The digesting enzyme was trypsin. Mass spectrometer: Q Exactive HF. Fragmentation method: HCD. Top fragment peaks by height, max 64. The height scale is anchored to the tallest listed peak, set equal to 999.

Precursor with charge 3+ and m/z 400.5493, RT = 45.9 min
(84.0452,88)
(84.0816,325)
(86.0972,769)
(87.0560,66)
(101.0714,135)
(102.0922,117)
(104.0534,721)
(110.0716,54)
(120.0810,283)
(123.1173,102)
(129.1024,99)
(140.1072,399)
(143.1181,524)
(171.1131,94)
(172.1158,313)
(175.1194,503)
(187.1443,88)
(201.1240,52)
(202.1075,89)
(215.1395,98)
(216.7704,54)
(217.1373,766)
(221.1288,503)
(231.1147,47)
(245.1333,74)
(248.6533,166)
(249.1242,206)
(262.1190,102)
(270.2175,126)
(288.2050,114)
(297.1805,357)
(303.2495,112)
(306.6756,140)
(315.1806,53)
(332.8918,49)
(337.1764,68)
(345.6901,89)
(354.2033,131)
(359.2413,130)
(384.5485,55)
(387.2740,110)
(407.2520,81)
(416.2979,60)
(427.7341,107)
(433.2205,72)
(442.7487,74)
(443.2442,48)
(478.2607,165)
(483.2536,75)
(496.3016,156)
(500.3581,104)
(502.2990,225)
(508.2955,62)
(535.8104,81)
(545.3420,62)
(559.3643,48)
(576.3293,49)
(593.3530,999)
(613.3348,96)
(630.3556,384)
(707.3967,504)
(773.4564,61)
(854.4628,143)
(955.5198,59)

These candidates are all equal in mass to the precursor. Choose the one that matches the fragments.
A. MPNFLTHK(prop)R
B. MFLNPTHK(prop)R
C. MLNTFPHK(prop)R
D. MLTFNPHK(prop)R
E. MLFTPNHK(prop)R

Answer: D
b and y ions that find a matching peak: 4 for A, 4 for B, 9 for C, 13 for D and 9 for E.

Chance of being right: 0.90
Marked peaks: [(175.1194, "y1"), (359.2413, "y2"), (496.3016, "y3"), (248.6533, "y3^2"), (593.3530, "y4"), (297.1805, "y4^2"), (707.3967, "y5"), (354.2033, "y5^2"), (854.4628, "y6"), (427.7341, "y6^2"), (955.5198, "y7"), (478.2607, "y7^2"), (245.1333, "b2"), (576.3293, "y4-NH3"), (345.6901, "y5-NH3^2"), (217.1373, "a2"), (187.1443, "LT-CO internal"), (215.1395, "LT internal"), (221.1288, "TF-CO internal"), (231.1147, "TF-H2O internal"), (249.1242, "TF internal"), (262.1190, "FN internal"), (86.0972, "immonium L/I"), (87.0560, "immonium N"), (104.0534, "immonium M"), (110.0716, "immonium H"), (120.0810, "immonium F")]